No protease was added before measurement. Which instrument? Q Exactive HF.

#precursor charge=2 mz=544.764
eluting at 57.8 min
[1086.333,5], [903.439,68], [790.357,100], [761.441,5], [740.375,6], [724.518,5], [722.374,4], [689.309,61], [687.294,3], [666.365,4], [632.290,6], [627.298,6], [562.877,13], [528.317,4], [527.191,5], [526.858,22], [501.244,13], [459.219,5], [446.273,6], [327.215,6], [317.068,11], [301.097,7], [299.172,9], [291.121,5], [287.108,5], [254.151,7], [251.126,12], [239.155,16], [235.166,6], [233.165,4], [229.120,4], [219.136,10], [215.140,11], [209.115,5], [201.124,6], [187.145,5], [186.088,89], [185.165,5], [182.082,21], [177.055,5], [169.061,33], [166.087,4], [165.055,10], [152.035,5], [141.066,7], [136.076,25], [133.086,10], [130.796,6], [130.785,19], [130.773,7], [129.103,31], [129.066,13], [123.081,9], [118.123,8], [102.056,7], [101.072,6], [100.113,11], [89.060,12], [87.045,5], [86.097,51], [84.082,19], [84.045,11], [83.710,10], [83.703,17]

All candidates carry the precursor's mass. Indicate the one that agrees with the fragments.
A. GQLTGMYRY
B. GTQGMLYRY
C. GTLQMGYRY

Option A. b and y ions matched to peaks: 8 for A, 2 for B and 3 for C.

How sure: 0.99
Fragment matches:
ion	m/z
immonium Q-NH3	84.045
immonium L/I	86.097
immonium Q	101.072
immonium Y	136.076
b2-NH3	169.061
y1	182.082
b2	186.088
int(LT-CO)	187.145
int(LT)	215.140
b3	299.172
y3	501.244
y4	632.290
y5	689.309
y6	790.357
y7	903.439